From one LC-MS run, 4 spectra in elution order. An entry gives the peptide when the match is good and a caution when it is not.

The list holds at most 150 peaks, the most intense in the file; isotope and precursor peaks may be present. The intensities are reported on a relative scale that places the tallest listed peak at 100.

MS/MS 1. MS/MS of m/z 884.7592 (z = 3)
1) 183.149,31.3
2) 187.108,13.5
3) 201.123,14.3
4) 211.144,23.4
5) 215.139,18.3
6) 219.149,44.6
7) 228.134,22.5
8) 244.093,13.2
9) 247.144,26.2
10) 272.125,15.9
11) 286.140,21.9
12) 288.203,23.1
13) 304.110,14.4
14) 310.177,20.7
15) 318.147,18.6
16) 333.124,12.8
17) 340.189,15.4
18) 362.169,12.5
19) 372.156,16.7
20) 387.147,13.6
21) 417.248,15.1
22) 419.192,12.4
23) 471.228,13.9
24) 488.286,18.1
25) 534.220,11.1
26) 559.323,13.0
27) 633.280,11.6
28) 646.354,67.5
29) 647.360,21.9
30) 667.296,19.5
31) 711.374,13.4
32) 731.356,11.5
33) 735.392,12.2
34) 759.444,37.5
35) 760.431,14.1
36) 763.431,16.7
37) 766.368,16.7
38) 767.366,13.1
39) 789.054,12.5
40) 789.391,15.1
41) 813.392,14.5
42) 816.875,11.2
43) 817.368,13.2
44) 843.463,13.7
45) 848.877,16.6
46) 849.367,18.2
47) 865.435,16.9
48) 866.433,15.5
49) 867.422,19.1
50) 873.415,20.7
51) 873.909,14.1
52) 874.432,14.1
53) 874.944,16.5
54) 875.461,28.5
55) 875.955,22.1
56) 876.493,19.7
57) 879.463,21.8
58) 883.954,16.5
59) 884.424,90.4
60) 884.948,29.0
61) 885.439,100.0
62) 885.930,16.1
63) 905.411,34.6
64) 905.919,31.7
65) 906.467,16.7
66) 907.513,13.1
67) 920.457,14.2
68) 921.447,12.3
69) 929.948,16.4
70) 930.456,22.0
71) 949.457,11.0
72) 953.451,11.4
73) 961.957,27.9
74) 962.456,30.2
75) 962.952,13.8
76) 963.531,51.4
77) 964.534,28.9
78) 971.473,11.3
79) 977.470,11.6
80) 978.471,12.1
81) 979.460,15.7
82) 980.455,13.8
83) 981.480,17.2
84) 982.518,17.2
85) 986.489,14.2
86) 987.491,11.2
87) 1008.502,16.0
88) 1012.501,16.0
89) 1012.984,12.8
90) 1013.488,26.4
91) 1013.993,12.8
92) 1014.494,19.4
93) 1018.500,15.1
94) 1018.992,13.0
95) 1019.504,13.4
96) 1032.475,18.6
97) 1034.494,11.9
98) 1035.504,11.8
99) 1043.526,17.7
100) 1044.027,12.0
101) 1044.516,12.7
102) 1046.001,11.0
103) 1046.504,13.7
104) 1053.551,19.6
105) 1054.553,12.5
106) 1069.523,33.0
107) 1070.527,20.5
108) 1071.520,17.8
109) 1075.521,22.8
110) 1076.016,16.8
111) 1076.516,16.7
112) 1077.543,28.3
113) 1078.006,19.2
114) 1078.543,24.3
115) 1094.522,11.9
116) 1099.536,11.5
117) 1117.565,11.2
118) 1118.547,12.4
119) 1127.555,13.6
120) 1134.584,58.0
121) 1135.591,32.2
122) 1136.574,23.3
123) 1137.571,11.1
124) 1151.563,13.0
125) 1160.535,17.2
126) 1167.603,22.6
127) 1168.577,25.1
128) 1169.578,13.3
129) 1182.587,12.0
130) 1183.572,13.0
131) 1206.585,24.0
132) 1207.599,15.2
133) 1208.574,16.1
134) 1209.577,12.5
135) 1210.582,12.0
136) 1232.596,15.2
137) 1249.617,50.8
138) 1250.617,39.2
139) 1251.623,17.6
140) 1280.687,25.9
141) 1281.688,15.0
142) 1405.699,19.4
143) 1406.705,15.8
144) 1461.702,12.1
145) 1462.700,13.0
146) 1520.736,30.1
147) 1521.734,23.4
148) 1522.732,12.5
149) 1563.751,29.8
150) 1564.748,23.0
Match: IGDPLEADTLYGPVHSEM(+15.99)AVDIYK at M+3
Conf.: 50%
Not ruled out: n/a
Matched peaks:
286.140: b3+
310.177: y2+
731.356: y13++
977.470: y17++
1012.984: y18++
1013.488: y18++ M+1
1013.993: y18++ M+2
1014.494: y18++ M+3
1182.587: y21++
1208.574: y10+
1209.577: y10+ M+1
1210.582: y10+ M+2
1461.702: y13+
1462.700: y13+ M+1

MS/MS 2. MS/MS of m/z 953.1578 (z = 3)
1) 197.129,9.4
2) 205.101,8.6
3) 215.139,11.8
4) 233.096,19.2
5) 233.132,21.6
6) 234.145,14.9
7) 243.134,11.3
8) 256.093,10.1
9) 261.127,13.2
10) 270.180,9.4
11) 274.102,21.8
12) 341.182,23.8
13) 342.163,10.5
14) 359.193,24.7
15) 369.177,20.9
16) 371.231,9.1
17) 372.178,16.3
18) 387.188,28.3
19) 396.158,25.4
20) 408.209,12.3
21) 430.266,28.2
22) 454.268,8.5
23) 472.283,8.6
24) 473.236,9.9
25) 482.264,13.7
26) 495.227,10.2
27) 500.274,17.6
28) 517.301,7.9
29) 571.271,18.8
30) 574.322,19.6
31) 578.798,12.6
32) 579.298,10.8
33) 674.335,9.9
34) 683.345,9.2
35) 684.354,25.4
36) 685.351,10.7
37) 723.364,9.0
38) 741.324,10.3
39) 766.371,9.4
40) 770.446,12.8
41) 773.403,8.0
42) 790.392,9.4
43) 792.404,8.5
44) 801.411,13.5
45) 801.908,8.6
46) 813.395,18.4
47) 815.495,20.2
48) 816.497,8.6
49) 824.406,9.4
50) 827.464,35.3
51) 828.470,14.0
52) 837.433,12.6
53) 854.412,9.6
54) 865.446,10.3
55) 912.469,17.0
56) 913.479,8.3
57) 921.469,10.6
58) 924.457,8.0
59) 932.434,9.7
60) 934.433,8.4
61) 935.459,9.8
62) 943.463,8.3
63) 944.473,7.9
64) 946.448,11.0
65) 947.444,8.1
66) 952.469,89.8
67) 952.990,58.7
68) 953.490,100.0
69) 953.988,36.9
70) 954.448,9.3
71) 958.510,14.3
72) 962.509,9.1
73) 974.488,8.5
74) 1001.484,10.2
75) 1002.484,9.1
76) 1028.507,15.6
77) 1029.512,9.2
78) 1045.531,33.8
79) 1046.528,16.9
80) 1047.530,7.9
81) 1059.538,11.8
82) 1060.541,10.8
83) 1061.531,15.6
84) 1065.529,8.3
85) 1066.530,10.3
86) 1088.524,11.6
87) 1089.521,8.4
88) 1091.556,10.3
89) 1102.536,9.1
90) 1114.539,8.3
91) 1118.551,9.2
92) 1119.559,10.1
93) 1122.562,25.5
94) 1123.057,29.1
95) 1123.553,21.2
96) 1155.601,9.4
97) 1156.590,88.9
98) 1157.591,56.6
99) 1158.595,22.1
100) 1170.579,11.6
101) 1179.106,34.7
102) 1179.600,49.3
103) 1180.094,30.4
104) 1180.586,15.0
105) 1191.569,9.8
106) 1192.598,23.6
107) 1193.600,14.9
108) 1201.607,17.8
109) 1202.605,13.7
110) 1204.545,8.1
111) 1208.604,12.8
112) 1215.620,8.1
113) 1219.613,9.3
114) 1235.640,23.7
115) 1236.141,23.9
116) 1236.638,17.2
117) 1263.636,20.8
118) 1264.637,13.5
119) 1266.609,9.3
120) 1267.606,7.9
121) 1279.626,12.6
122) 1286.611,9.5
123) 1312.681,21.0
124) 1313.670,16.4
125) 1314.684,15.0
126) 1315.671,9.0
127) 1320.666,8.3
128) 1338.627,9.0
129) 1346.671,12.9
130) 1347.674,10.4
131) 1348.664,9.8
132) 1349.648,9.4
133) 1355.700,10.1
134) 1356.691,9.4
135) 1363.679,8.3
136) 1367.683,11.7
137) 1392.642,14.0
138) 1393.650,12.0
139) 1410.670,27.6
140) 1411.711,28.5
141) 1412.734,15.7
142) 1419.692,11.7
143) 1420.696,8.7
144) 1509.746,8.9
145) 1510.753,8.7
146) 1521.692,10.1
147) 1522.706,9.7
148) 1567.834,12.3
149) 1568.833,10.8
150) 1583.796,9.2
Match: ESGLIINNSSHHGVVGVPFVEIYSSSK at M+1
Conf.: 99%
Not ruled out: n/a
Modifications: none
Share of listed intensity explained: 38%
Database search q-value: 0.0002
Matched peaks:
234.145: y2+
256.093: b3-H2O+
274.102: b3+
359.193: a4+
369.177: b4-H2O+
371.231: internal SGLI
387.188: b4+
408.209: y4+
473.236: internal PFVE
482.264: b5-H2O+
500.274: b5+
571.271: y5+
578.798: y10++
579.298: y10++ M+1
684.354: y6+
723.364: b14++
792.404: b16-H2O++
801.411: b16++
801.908: b16++ M+1
813.395: y7+
824.406: b8-NH3+
912.469: y8+
913.479: y8+ M+1
921.469: y17++
1059.538: y9+
1060.541: y9+ M+1
1065.529: y20++
1122.562: y21++
1123.057: y21++ M+1
1123.553: y21++ M+2
1156.590: y10+
1157.591: y10+ M+1
1158.595: y10+ M+2
1170.579: y22-NH3++
1179.106: y22++
1179.600: y22++ M+1
1180.094: y22++ M+2
1180.586: y22++ M+3
1235.640: y23++
1236.141: y23++ M+1
1236.638: y23++ M+2
1312.681: y12+
1346.671: b13+
1347.674: b13+ M+1
1355.700: b26++
1567.834: y15+
1568.833: y15+ M+1
1583.796: b16-H2O+

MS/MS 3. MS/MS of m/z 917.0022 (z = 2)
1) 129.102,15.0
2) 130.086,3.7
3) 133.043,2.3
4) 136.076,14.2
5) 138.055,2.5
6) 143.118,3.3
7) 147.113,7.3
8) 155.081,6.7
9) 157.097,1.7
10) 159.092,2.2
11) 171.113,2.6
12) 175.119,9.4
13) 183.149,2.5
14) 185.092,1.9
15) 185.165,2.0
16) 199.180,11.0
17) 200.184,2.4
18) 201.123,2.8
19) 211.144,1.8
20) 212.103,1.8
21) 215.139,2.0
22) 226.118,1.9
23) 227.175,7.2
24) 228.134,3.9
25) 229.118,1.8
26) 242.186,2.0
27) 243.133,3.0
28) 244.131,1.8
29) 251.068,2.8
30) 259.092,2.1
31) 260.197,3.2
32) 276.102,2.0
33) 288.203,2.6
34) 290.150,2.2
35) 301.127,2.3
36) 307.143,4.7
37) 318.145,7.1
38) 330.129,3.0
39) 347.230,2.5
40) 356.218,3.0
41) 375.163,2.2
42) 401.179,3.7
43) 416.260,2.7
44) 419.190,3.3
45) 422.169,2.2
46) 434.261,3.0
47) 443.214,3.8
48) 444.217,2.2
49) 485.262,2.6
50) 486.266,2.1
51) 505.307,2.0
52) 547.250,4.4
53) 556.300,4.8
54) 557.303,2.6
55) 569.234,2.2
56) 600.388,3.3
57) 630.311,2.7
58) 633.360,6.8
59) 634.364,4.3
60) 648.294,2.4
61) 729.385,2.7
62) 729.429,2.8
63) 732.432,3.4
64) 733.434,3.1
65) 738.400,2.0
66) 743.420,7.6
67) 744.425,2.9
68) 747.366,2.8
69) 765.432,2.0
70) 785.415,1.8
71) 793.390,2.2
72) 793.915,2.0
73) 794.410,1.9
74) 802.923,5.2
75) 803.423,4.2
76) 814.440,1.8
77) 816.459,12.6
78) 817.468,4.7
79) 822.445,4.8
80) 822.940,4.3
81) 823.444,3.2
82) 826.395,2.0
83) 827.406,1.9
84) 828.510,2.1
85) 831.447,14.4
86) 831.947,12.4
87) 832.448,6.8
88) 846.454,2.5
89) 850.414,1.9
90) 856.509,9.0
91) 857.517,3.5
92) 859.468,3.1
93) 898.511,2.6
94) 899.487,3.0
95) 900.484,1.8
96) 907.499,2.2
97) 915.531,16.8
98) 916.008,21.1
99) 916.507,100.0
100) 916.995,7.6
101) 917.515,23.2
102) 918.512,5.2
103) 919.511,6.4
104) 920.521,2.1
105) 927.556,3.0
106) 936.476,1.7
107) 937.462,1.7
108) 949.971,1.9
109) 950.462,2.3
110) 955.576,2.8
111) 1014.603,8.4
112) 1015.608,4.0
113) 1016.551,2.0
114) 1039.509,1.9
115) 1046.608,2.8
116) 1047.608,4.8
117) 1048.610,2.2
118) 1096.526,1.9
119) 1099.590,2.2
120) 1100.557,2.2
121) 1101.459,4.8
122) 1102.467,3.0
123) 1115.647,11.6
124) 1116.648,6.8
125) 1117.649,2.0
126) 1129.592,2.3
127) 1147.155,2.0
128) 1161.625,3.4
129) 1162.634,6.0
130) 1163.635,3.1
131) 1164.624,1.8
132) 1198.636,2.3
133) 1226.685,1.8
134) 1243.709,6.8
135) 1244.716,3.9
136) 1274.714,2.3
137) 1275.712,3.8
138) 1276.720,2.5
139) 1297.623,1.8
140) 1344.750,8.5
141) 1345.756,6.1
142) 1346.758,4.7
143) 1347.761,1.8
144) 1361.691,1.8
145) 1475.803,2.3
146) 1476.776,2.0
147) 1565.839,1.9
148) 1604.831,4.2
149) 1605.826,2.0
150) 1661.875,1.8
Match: IIEEALDKWVGAASSLK at M+3
Conf.: 99%
Not ruled out: n/a
Modifications: none
Share of listed intensity explained: 18%
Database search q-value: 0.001
Matched peaks:
129.102: y1-H2O+
130.086: y1-NH3+
147.113: y1+
159.092: immonium W
199.180: a2+
200.184: a2+ M+1
227.175: b2+
242.186: y2-H2O+
260.197: y2+
347.230: y3+
356.218: b3+
434.261: y4+
485.262: b4+
505.307: y5+
556.300: b5+
557.303: b5+ M+1
633.360: y7+
634.364: y7+ M+1
729.385: y14-NH3++
732.432: y8+
733.434: y8+ M+1
793.915: y15-NH3++
794.410: y15-NH3++ M+1
1046.608: y10+
1047.608: y10+ M+1
1048.610: y10+ M+2
1161.625: y11+
1162.634: y11+ M+1
1163.635: y11+ M+2
1274.714: y12+
1275.712: y12+ M+1
1276.720: y12+ M+2

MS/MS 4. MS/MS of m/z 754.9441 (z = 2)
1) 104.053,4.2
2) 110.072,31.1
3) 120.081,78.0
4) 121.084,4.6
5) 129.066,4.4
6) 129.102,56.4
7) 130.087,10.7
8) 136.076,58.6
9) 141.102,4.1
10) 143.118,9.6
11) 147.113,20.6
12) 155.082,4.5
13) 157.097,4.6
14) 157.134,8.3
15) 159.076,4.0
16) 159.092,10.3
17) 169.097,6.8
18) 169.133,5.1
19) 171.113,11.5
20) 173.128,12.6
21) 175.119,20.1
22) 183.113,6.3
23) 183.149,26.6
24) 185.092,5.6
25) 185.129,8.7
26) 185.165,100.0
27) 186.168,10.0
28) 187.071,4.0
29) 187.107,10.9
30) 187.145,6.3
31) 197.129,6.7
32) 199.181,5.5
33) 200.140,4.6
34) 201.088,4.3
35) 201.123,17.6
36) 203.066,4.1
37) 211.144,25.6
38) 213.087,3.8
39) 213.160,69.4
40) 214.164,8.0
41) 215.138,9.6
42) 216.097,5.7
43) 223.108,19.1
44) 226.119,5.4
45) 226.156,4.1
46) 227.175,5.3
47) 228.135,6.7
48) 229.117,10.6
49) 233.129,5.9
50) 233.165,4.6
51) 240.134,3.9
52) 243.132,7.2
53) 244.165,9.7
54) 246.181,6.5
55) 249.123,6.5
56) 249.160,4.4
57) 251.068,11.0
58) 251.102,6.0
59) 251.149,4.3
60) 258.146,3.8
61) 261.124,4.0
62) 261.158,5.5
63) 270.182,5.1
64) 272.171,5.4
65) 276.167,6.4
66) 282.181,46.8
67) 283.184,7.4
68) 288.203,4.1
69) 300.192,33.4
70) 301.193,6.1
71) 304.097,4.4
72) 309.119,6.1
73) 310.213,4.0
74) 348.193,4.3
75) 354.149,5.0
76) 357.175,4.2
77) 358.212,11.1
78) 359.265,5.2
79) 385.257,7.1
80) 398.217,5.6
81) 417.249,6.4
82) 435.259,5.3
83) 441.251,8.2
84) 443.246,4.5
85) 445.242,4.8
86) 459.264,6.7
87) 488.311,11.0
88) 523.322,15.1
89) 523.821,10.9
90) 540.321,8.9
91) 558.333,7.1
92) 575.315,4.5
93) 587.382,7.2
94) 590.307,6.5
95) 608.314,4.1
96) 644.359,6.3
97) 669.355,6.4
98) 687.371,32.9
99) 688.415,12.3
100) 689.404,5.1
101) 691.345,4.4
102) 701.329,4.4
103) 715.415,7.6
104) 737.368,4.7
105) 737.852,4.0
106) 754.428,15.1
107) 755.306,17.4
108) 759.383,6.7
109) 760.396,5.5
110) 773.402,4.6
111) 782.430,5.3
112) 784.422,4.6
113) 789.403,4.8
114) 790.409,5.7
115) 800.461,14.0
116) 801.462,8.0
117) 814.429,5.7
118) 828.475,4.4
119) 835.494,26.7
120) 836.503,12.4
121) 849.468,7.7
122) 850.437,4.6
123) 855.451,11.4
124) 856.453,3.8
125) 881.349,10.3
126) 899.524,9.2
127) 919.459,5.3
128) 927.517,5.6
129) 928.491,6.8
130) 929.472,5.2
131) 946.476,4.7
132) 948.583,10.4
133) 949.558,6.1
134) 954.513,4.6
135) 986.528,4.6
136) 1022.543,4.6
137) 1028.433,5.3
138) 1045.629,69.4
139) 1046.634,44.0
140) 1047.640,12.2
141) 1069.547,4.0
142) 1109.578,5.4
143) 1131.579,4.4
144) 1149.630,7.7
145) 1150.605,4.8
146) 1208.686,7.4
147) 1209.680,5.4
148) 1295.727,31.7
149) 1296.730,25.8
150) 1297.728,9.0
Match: IVSYPLFTVEIVK at M+1
Conf.: 99%
Not ruled out: n/a
Modifications: none
Share of listed intensity explained: 63%
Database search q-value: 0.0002
Matched peaks:
120.081: immonium F
121.084: immonium F M+1
129.102: y1-H2O+
130.087: y1-NH3+
136.076: immonium Y
147.113: y1+
169.097: internal VS-H2O
173.128: internal TV-CO
183.113: internal TV-H2O
183.149: internal PL-CO
185.165: a2+
186.168: a2+ M+1
187.107: internal VS
201.123: internal TV
211.144: internal PL
213.160: b2+
214.164: b2+ M+1
215.138: internal EI-CO
223.108: internal SY-CO
229.117: internal VE
233.129: internal YP-CO
233.165: internal LF-CO
243.132: internal EI
246.181: y2+
249.123: internal FT
251.102: internal SY
261.124: internal YP
261.158: internal LF
282.181: b3-H2O+
283.184: b3-H2O+ M+1
300.192: b3+
301.193: b3+ M+1
348.193: internal FTV
358.212: internal PLF
359.265: y3+
445.242: b4-H2O+
459.264: internal PLFT
488.311: y4+
523.322: y9++
523.821: y9++ M+1
558.333: internal PLFTV
587.382: y5+
687.371: internal PLFTVE
835.494: y7+
836.503: y7+ M+1
948.583: y8+
1045.629: y9+
1046.634: y9+ M+1
1047.640: y9+ M+2
1149.630: b10+
1208.686: y10+
1209.680: y10+ M+1
1295.727: y11+
1296.730: y11+ M+1
1297.728: y11+ M+2

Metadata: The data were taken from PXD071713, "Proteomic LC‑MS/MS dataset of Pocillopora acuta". The biological material was derived from Pocillopora acuta. Sample conditions: material: whole larvae (pool of 10); time: stage 4 settler. Enzyme used for proteolysis: trypsin. The peptide ions were fragmented by HCD; the mass spectrometer was Q Exactive HF.